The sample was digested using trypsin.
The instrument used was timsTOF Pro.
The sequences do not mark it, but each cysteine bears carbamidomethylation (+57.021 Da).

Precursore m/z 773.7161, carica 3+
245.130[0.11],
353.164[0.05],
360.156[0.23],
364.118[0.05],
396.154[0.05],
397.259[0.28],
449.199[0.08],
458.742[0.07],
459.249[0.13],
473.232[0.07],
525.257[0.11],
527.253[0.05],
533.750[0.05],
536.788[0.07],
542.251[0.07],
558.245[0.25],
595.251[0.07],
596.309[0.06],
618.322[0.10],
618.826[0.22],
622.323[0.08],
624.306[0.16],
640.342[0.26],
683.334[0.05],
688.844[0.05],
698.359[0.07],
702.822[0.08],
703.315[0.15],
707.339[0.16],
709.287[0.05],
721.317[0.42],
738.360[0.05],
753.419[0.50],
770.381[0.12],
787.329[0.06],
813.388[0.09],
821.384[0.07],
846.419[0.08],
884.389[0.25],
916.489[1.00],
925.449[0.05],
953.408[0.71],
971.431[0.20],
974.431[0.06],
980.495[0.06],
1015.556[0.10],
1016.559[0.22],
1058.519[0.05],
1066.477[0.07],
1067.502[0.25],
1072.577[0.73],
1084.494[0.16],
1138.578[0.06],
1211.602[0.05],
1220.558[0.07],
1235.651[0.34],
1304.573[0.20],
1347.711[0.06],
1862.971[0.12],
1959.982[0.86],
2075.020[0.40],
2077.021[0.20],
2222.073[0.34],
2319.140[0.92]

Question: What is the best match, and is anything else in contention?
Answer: PFDPTYYSLYGVYLQDHIK (confidence 0.99)

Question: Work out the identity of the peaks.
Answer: 397.259: y3; 640.342: y5; 753.419: y6; 916.489: y7; 458.742: y7^2+; 1015.556: y8; 1072.577: y9; 536.788: y9^2+; 1235.651: y10; 618.322: y10^2+; 1959.982: y16; 980.495: y16^2+; 2075.020: y17; 2222.073: y18; 245.130: b2; 360.156: b3; 558.245: b5; 721.317: b6; 884.389: b7; 971.431: b8; 1084.494: b9; 1304.573: b11; 622.323: y5-18; 703.315: b6-18; 953.408: b8-18; 1066.477: b9-18; 2319.140: parent; 527.253: int(YYSL)